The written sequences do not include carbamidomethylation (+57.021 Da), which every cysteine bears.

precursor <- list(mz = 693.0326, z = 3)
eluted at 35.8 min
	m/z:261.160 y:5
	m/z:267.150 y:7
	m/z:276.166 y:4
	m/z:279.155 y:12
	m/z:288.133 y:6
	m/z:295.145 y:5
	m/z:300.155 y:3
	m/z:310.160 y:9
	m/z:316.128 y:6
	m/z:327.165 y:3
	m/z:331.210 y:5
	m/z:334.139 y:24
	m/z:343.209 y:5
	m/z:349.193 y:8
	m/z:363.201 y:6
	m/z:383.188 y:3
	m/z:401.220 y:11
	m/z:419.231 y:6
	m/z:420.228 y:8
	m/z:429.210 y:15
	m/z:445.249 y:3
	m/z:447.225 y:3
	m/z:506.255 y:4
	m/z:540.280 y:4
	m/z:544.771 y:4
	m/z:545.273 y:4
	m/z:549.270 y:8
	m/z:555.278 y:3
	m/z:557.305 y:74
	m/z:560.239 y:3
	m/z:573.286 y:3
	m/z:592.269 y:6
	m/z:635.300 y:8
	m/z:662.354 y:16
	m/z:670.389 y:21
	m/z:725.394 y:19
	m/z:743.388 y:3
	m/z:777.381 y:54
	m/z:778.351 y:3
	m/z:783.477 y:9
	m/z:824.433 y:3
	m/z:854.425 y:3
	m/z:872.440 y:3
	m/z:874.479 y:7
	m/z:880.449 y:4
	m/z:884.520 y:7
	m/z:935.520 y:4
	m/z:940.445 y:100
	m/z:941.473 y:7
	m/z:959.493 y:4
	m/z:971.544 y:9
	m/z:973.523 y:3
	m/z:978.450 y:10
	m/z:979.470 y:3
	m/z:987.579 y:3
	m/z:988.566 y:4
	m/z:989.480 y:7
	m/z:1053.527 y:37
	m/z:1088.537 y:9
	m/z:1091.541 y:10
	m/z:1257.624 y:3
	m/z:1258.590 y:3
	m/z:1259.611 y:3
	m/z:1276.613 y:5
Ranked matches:
* TGVSVEGIESFSTLIPEGVR (high, 90%)
Modified residues: none
Elemental formula: C91H149N23O32
Explained intensity: 31%
Backbone bonds with an ion: 9 of 19
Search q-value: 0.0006
Protein: Uncharacterized AAA domain-containing protein ycf46 (HNV28_16210, A0A7Y4IIE5)
Location: 476-495
Organism: Myxococcus xanthus
Precursor neutral mass: 2076.076 Da
Matched peaks:
- 557.305: y5
- 670.389: y6
- 725.394: b8-H2O
- 279.155: y5^2
- 1088.537: b11-H2O
- 783.477: y7
- 971.544: y9
- 884.520: y8
- 941.473: b10-H2O
- 1276.613: b13-H2O
- 331.210: y3
- 540.280: y5-NH3
- 573.286: b6
- 300.155: int. EGI
- 743.388: b8
- 872.440: b9
- 854.425: b9-H2O
- 555.278: b6-H2O
- 327.165: b4-H2O
Likely also present: EGFLYDLEAMAK, charge 2, m/z 693.83; its peaks: b3 334.139, y3 349.193, y4 420.228, b4 447.225, y5 549.270, y6 662.354, y7 777.381, y8 940.445, y9 1053.527, y11 1257.624

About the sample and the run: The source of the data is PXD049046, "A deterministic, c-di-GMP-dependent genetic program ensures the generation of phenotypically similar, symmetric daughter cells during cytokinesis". Source organism: Myxococcus xanthus. Conditions of this sample: material: cells; treatment: biotin 100 µM and cephalexin 35 µg/ml; time: 4 h; medium: 1% CTT liquid medium; extract: streptavidin enrichment of biotinylated proteins, on-bead tryptic digest. Protein digestion was performed with trypsin. Acquisition details: instrument Orbitrap Exploris 480, fragmentation HCD.